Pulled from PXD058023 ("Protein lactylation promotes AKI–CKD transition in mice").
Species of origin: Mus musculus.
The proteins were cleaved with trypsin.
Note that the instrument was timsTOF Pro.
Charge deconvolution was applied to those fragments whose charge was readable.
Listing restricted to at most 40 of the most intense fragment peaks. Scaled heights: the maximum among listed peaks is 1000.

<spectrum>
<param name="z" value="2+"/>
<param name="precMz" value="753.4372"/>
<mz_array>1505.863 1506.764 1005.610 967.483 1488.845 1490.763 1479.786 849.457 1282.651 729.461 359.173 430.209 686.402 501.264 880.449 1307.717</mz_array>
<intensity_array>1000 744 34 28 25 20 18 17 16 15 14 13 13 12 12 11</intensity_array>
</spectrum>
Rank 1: KSDGIYIINLK[hydroxyisobutyryl]R
Chance of being right: 0.40
Explained peaks:
501.26 → b5
729.46 → y5
1005.61 → y7
1505.86 → prec